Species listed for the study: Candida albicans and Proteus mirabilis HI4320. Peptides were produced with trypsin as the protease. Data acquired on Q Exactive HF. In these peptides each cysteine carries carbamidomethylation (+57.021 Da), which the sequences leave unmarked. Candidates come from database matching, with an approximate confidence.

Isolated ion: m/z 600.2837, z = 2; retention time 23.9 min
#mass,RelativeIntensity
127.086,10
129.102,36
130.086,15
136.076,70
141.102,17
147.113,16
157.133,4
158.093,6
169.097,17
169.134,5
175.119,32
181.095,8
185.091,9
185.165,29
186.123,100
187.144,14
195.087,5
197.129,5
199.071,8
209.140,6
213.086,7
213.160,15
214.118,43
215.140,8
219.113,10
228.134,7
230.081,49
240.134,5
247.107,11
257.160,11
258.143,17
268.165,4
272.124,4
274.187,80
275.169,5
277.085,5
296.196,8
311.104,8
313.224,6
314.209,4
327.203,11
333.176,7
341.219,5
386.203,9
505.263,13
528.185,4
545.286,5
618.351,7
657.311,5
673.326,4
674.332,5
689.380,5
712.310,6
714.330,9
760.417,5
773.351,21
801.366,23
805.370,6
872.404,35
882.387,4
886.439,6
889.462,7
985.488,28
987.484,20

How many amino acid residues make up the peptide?
10 amino acid residues.

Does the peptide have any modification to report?
Modified: yes (oxidation on M2).

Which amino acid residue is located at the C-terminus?
Lysine [K].

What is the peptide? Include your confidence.
YM(ox)EAALTEQK
Conf.: 0.99
Alternative assignments: n/a

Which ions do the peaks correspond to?
y1 = 147.11, y2 = 275.17, y4 = 505.26, y5 = 618.35, y6 = 689.38, y7 = 760.42, y8 = 889.46, b2 = 311.10, y1-H2O = 129.10, y1-NH3 = 130.09, y2-H2O = 257.16, y2-NH3 = 258.14, y3-H2O = 386.20, b2-CH4SO = 247.11, Imm-Y = 136.08
Likely also present: NVIASGHMDVR (2+, m/z 599.80): y1 = 175.12, b2 = 214.12, y2 = 274.19, b3 = 327.20, y5 = 657.31, y6 = 714.33, y7 = 801.37, y8 = 872.40, y9 = 985.49